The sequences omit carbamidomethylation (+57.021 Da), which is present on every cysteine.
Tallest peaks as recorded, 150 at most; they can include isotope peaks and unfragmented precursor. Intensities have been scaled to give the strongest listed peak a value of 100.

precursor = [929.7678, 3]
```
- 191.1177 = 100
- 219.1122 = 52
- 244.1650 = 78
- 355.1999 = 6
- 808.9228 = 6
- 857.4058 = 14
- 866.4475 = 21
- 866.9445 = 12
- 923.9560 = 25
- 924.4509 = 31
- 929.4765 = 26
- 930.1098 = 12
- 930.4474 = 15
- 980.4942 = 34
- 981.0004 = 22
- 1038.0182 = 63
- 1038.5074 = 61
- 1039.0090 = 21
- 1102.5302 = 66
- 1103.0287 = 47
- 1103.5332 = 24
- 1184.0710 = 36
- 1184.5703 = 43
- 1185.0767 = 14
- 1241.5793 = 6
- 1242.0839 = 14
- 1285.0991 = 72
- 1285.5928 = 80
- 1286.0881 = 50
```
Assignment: AFSDYEDLDDNYQKRPSAWIEPK
Posterior probability: 0.90
PTMs: none | Molecular formula: C125H179N31O42 | Calculated monoisotopic mass: 2786.2824 Da | Error: -0.3 ppm | Intensity explained: 86% | Backbone bonds with an ion: 10 of 22 | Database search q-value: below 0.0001 | Organism: Pseudomonas putida | Order not shown by the fragments: A1-F2, N11-E21, P22-K23
Annotated peaks: a2 191.1177; b2 219.1122; y2 244.1650; y3-H2O 355.1999; y13²⁺ 808.9228; y14²⁺ 866.4475; y14²⁺ iso1 866.9445; y15²⁺ 923.9560; y15²⁺ iso1 924.4509; y16²⁺ 980.4942; y16²⁺ iso1 981.0004; y17²⁺ 1038.0182; y18²⁺ 1102.5302; y18²⁺ iso1 1103.0287; y18²⁺ iso2 1103.5332; y19²⁺ 1184.0710; y19²⁺ iso1 1184.5703; y19²⁺ iso2 1185.0767; y20²⁺ 1241.5793; y20²⁺ iso1 1242.0839; y21²⁺ 1285.0991; y21²⁺ iso1 1285.5928; y21²⁺ iso2 1286.0881

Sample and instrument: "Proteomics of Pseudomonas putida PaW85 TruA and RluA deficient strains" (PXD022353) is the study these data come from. Sample from Pseudomonas putida KT2440. Conditions of this sample: strain: PaW85 (KT2440 isogenic); material: whole cells; genotype: truA deletion; medium: M9 glucose + casamino acids; time: mid-log phase. Protease: trypsin. Run on LTQ Orbitrap XL.